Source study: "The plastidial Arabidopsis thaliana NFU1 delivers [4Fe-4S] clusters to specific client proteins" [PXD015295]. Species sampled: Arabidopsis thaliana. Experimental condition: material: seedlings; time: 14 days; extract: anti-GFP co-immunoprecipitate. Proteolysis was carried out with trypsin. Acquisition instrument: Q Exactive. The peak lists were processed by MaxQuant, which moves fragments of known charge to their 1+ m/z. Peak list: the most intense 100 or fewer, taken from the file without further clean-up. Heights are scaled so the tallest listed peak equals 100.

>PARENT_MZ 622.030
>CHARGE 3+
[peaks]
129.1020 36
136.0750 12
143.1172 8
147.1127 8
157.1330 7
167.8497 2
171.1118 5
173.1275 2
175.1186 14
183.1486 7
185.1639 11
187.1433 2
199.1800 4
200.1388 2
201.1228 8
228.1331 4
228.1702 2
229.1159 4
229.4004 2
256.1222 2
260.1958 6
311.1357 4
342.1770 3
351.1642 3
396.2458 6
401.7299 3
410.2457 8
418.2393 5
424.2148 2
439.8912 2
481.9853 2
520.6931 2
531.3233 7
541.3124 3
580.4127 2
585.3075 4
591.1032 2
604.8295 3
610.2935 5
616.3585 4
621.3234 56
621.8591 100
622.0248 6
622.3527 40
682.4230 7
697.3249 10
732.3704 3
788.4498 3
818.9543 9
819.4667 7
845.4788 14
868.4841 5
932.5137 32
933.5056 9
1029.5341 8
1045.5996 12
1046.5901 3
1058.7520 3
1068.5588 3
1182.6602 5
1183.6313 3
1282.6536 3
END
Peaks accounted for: 175.1186 -> y1, 228.1702 -> b2, 342.1770 -> internal VQN, 401.7299 -> b7-NH3^2, 410.2457 -> b7^2, 418.2393 -> y4, 531.3233 -> y5, 616.3585 -> precursor-NH3^3, 622.0248 -> precursor^3, 682.4230 -> b6, 788.4498 -> y8, 818.9543 -> y16^2, 845.4788 -> y9, 868.4841 -> y17^2, 932.5137 -> y10, 1045.5996 -> y11, 1182.6602 -> y12
Peptide matches: {"KVVQNIHLSGGSLLGVSR": "confident, 99%"}
Modified residues: none
Monoisotopic mass: 1863.0690 Da
Share of listed intensity explained: 25%
Observed mass: 1863.068 Da